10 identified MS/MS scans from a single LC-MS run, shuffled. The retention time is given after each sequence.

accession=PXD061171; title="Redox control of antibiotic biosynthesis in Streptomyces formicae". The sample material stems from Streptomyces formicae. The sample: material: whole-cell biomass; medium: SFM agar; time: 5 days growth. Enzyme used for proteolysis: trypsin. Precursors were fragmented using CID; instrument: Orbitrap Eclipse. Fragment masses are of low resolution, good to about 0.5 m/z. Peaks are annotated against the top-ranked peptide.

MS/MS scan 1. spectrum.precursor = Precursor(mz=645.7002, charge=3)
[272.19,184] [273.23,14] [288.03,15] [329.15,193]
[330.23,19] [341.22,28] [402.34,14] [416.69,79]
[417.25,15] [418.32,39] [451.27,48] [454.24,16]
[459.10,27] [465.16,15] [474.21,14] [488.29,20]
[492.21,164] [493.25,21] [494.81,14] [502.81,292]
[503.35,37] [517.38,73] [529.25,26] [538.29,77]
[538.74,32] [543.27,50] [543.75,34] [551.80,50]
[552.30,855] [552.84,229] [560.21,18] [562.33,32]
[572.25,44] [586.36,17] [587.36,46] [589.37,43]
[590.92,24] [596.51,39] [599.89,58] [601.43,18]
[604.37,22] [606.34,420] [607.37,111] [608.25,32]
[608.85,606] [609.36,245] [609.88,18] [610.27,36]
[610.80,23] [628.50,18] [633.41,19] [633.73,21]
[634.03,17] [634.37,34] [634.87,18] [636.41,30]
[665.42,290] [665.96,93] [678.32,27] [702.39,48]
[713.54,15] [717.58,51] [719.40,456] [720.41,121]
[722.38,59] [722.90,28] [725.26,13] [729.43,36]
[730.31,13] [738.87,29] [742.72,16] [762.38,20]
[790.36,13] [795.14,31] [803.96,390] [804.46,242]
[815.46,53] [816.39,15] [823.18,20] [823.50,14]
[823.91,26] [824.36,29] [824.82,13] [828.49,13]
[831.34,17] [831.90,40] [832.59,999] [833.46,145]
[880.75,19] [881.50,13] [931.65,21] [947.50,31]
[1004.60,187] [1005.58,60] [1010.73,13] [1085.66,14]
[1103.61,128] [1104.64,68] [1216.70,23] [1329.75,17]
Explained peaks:
272.19: y2
329.15: y3
418.32: b1
492.21: y4
493.25: y4 isotope
502.81: b7 2+
517.38: b2
552.30: y10 2+ or b8 2+
589.37: y5-NH3
599.89: b9-H2O 2+
604.37: b3
606.34: y5
607.37: y5 isotope
608.85: b9 2+
665.42: b10 2+
702.39: y6-NH3
717.58: b4
719.40: y6
720.41: y6 isotope
803.96: b12 2+
832.59: b13 2+ or b5
931.65: y8
947.50: b6
1004.60: b7
1005.58: b7 isotope
1103.61: y10 or b8
1216.70: b9
Candidate sequences:
1. [+304.2071]-IVSIDDGVLLNYGPR, probability 0.99
Retention time: 90.5 min

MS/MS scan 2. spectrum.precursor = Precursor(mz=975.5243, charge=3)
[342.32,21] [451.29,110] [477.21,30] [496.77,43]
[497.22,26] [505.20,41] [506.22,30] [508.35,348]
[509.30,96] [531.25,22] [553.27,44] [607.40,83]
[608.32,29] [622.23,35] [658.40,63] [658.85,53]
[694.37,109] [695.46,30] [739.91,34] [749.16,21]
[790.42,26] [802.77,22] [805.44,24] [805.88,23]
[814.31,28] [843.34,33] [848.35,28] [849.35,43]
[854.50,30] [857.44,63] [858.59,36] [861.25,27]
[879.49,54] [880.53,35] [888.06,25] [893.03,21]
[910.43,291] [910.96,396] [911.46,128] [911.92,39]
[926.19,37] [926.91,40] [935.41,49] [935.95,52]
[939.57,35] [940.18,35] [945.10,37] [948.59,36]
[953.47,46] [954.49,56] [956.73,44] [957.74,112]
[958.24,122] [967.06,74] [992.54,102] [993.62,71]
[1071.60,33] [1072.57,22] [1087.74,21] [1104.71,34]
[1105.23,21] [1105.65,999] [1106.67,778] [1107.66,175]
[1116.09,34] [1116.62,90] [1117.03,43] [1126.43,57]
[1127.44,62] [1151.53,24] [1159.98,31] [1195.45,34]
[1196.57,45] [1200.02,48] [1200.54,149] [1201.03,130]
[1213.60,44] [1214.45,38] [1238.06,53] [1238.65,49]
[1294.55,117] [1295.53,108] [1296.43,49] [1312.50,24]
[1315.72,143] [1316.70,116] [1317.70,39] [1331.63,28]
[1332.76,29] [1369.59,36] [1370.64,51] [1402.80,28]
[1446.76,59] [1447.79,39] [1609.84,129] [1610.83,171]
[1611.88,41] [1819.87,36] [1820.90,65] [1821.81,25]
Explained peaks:
451.29: y1
508.35: y2
509.30: y2 isotope
607.40: y3
658.40: y9 2+
694.37: y4
695.46: y4 isotope
739.91: y10 2+
805.44: b11 2+
857.44: y5
858.59: y5 isotope
879.49: b5
880.53: b5 isotope
910.43: y13 2+
954.49: y6-H2O
958.24: y14-H2O 2+
967.06: y14 2+
992.54: b6
993.62: b6 isotope
1071.60: y7
1072.57: y7 isotope
1105.65: b7
1106.67: b7 isotope
1116.09: b16 2+
1315.72: y9
1316.70: y9 isotope
1446.76: b10
1447.79: b10 isotope
1609.84: b11
1819.87: y13
Candidate sequences:
1. [+304.2071]-ALFNELLPEDYPFVDYSVGK[+304.2071], probability 0.99
Retention time: 105.7 min

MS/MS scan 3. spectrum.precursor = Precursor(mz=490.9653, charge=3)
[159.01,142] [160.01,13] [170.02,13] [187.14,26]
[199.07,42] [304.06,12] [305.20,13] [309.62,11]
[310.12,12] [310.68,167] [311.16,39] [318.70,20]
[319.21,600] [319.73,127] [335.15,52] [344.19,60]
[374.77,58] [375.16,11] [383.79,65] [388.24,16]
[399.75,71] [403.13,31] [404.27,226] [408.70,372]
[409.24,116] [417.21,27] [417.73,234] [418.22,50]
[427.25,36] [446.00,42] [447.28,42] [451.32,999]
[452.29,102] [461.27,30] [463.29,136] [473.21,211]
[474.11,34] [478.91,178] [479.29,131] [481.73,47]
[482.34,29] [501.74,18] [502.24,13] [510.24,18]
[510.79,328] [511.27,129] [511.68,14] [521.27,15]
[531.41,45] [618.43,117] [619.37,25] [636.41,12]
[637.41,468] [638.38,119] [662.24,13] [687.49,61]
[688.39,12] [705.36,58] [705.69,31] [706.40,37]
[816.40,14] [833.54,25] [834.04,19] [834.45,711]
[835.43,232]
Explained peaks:
159.01: W immonium
319.21: y2 2+
383.79: y3 2+
408.70: b5-H2O 2+
417.73: b5 2+
427.25: y4 2+
451.32: y1
452.29: y1 isotope
510.79: b6 2+
531.41: b2
618.43: b3
637.41: y2
638.38: y2 isotope
687.49: b4-H2O
688.39: b4-H2O isotope
705.36: b4
834.45: b5
835.43: b5 isotope
Candidate sequences:
1. [+304.2071]-LLSSEWK[+304.2071], probability 0.99
Retention time: 79.2 min

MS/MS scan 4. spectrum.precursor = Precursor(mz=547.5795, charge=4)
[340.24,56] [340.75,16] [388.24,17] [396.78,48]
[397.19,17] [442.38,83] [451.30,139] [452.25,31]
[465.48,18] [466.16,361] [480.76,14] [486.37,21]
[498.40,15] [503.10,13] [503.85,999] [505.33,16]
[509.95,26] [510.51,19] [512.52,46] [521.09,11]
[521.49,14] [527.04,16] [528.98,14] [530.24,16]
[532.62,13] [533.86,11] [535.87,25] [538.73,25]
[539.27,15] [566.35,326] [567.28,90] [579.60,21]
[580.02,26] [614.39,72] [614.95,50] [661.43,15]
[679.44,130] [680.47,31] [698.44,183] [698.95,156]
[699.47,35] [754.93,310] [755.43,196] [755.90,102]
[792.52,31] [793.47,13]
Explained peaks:
340.24: y3 2+
396.78: y4 2+
451.30: y1
452.25: y1 isotope
566.35: y2
567.28: y2 isotope
614.39: b6 2+
679.44: y3
680.47: y3 isotope
698.44: b8 2+
754.93: b9 2+
792.52: y4
793.47: y4 isotope
Candidate sequences:
1. [+304.2071]-K[+304.2071]FGDGNPALLDK[+304.2071], probability 0.99
Retention time: 69.9 min

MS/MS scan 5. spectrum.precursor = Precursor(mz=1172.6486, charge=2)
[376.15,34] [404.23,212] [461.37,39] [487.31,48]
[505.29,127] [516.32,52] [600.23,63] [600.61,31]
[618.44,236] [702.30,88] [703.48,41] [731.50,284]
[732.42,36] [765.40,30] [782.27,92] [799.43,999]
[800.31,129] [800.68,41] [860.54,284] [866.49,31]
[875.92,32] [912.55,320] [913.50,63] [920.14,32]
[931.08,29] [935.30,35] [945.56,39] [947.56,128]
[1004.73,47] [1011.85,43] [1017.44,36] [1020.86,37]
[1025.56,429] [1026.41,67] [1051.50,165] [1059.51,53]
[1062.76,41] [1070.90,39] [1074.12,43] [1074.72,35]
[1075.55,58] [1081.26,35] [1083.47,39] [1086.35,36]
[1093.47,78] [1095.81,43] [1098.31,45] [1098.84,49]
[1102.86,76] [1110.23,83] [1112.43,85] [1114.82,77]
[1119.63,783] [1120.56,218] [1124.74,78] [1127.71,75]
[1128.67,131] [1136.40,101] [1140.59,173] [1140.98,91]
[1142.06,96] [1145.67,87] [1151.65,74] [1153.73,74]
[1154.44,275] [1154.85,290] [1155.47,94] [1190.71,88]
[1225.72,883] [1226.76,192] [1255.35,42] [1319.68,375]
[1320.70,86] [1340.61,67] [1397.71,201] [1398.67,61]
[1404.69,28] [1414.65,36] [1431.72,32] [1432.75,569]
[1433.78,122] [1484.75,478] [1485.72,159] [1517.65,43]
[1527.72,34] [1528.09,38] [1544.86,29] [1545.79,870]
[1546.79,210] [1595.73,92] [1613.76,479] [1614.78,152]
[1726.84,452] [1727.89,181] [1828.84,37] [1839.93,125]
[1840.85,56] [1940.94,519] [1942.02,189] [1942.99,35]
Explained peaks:
404.23: b1
487.31: b2-H2O
505.29: b2
516.32: y4
618.44: b3
702.30: y6
731.50: b4
732.42: b4 isotope
799.43: y7
800.31: y7 isotope
860.54: b5
912.55: y8
913.50: y8 isotope
947.56: b6
1025.56: y9
1026.41: y9 isotope
1119.63: b8
1120.56: b8 isotope
1190.71: b9
1225.72: y11
1226.76: y11 isotope
1319.68: b10
1320.70: b10 isotope
1340.61: y12
1397.71: y13
1398.67: y13 isotope
1432.75: b11
1433.78: b11 isotope
1484.75: y14
1485.72: y14 isotope
1545.79: b12
1546.79: b12 isotope
1595.73: y15-H2O
1613.76: y15
1614.78: y15 isotope
1726.84: y16
1727.89: y16 isotope
1828.84: b15
1839.93: y17
1840.85: y17 isotope
1940.94: y18
Candidate sequences:
1. [+304.2071]-VTIIESGDAELLPGELVER, probability 0.99
Retention time: 92.4 min

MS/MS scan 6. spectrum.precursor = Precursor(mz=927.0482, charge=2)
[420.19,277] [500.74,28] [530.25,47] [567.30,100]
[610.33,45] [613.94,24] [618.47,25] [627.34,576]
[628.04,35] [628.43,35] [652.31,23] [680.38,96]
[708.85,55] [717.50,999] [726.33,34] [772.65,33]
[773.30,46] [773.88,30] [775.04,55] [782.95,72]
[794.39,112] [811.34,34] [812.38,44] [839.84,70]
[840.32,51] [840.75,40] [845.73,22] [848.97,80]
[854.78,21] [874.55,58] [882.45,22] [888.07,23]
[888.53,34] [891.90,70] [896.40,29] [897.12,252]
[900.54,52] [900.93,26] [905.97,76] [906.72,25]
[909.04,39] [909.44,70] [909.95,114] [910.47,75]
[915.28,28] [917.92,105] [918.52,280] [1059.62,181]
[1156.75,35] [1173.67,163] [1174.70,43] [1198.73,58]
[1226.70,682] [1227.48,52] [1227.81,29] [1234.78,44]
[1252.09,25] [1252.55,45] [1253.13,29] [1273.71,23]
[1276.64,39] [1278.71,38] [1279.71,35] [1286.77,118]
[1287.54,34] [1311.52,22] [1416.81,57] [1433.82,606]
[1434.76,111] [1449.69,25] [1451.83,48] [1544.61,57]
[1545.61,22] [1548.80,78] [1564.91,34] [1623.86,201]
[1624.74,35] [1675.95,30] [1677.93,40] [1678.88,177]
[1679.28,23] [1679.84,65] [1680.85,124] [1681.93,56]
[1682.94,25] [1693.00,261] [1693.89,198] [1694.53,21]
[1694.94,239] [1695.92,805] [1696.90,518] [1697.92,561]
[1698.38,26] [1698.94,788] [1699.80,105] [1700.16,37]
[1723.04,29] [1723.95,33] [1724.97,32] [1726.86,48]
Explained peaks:
420.19: b1
567.30: b2
610.33: y6-NH3
627.34: y6
652.31: a3
680.38: b3
717.50: y10 2+
794.39: b4
917.92: p-H2O 2+
1059.62: y7
1173.67: y8
1174.70: y8 isotope
1198.73: a5
1226.70: b5
1286.77: y9
1416.81: y10-NH3
1433.82: y10
1451.83: b8
1564.91: b9
1678.88: b10
Candidate sequences:
1. [+304.2071]-DFLNK[+304.2071]PGALNR, probability 0.99
Retention time: 64.4 min

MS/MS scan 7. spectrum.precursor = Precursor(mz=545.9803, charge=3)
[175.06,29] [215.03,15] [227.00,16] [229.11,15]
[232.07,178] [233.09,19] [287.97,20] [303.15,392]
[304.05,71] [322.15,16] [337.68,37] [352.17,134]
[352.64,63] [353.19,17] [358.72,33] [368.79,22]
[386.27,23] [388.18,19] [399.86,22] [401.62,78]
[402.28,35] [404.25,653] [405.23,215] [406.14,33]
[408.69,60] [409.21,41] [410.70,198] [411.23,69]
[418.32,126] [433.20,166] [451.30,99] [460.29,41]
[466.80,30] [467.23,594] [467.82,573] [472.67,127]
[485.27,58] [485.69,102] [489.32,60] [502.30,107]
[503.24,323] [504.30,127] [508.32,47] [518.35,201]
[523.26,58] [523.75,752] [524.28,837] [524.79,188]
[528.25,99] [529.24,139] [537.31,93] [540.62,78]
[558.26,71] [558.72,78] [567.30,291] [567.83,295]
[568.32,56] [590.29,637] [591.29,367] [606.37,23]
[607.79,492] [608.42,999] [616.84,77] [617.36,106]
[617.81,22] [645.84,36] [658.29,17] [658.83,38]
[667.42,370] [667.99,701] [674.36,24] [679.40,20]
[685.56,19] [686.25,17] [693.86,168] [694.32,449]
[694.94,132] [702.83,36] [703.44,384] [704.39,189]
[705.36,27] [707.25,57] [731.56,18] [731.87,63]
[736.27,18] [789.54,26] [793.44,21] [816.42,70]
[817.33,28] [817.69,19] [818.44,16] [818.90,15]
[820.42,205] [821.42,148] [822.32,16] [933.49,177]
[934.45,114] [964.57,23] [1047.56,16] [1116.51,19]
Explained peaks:
175.06: y1
232.07: y2
303.15: y3
352.17: y7 2+
386.27: y4-H2O
404.25: y4
405.23: y4 isotope
408.69: y8 2+
410.70: b5 2+
467.23: b6 2+
485.27: y5-H2O
503.24: y5
504.30: y5 isotope
524.28: b7 2+
558.26: b8-H2O 2+
567.30: b8 2+
590.29: y6
606.37: b3
607.79: b9-H2O 2+
616.84: b9 2+
667.42: b10 2+
693.86: b11-H2O 2+
702.83: b11 2+
707.25: b4
816.42: y8
817.33: y8 isotope
820.42: b5
933.49: b6
934.45: b6 isotope
Candidate sequences:
1. [+304.2071]-EGDTLLISVTAGR, probability 0.99
Retention time: 77.5 min

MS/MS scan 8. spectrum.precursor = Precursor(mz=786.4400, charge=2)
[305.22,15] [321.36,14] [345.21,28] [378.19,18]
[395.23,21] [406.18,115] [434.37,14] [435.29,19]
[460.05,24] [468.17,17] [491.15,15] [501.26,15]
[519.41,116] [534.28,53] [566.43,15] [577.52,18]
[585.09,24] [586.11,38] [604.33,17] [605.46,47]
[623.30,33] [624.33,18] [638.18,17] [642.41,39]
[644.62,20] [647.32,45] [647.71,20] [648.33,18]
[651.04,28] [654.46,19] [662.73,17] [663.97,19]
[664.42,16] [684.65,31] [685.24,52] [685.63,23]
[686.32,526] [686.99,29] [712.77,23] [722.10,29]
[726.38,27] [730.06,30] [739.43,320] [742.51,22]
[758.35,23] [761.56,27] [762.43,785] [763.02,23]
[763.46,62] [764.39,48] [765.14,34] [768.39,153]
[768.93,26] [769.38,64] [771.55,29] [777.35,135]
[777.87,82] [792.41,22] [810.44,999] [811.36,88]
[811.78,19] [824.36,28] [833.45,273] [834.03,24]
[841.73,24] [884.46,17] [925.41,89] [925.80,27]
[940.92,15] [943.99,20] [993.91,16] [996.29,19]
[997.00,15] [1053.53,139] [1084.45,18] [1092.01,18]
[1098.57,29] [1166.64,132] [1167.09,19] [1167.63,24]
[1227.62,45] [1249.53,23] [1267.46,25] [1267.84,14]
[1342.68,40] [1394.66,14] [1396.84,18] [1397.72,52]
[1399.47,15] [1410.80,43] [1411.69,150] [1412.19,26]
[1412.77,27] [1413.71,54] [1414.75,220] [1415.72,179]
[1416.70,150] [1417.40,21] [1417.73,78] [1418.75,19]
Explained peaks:
345.21: y3
406.18: b1
519.41: b2
642.41: y6
647.32: b3
739.43: y7
762.43: b4
777.35: p-H2O 2+
792.41: y8-H2O
810.44: y8
811.36: y8 isotope
833.45: b5
925.41: y9
1053.53: y10
1098.57: b8
1166.64: y11
1227.62: b9
1397.72: b11
Candidate sequences:
1. [+304.2071]-TLQDAPPAEVAR, probability 0.99
Retention time: 51.0 min

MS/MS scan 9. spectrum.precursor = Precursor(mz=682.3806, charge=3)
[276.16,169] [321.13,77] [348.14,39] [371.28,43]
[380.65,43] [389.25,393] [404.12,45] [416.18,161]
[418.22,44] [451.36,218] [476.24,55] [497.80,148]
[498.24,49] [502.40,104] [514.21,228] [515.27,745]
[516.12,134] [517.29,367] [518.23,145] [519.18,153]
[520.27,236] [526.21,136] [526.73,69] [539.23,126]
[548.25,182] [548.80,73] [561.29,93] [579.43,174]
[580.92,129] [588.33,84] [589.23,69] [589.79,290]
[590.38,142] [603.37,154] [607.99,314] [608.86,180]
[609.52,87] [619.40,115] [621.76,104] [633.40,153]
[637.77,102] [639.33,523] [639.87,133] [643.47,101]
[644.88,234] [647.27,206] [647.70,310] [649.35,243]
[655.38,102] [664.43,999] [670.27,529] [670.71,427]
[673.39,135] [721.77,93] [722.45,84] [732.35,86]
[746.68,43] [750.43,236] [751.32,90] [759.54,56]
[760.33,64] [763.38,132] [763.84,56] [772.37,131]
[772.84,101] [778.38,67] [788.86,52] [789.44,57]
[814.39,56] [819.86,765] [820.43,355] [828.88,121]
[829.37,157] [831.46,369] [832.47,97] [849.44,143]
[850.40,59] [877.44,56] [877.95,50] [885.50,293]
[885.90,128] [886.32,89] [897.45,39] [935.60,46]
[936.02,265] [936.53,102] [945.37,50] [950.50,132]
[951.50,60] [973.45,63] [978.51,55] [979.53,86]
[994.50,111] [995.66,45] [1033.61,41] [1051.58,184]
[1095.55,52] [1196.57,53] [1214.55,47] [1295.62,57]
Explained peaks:
276.16: y2
371.28: y3-H2O
389.25: y3
418.22: b1
502.40: y4
517.29: y9-H2O 2+
526.21: y9 2+
548.25: b8 2+
589.79: b9-H2O 2+
603.37: y5
607.99: y10 2+
619.40: a4
639.33: b10-H2O 2+
643.47: y11 2+
647.27: b4
750.43: y6
751.32: y6 isotope
760.33: b5
763.38: b12-H2O 2+
772.37: b12 2+
814.39: y15 2+
819.86: b13-H2O 2+
828.88: b13 2+
831.46: b6
849.44: y7
850.40: y7 isotope
885.50: b14 2+
936.02: b15 2+
950.50: y8
951.50: y8 isotope
994.50: b7
995.66: b7 isotope
1033.61: y9-H2O
1051.58: y9
1095.55: b8
1196.57: b9
1214.55: y10
1295.62: b10
Candidate sequences:
1. [+304.2071]-IGGDLAYTTVM[+15.9949]TILTR, probability 0.99
Retention time: 99.8 min

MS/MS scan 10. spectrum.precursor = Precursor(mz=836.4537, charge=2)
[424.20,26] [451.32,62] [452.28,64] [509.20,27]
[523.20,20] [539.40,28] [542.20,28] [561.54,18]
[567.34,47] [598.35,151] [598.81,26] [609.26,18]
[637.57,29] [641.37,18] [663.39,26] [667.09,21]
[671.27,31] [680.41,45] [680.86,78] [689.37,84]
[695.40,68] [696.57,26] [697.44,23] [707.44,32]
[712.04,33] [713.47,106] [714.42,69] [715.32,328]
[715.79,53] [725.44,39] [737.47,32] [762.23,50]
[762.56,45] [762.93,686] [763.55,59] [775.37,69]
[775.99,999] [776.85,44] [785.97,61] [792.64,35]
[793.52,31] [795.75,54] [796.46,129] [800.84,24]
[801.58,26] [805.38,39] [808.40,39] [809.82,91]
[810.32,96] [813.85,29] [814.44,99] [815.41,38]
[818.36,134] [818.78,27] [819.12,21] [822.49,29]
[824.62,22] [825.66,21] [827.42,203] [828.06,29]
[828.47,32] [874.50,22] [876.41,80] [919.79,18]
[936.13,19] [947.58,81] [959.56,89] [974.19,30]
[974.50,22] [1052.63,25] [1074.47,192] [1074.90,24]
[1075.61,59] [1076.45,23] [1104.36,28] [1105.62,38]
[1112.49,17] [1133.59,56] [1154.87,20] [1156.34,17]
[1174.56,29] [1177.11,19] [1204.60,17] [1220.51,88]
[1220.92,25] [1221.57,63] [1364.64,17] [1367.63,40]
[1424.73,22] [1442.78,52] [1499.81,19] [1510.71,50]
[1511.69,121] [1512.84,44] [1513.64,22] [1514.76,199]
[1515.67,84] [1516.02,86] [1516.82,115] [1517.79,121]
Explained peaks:
424.20: a1
451.32: y1
452.28: b1
539.40: b2
598.35: y2
695.40: y3-H2O
696.57: y3-H2O isotope
707.44: b3-H2O
713.47: y3
725.44: b3
796.46: b4
827.42: p-H2O 2+
876.41: y4
947.58: y5
959.56: b5
1074.47: b6
1133.59: y6
1220.51: y7
Candidate sequences:
1. [+304.2071]-FSWAYDFK[+304.2071], probability 0.99
Retention time: 90.8 min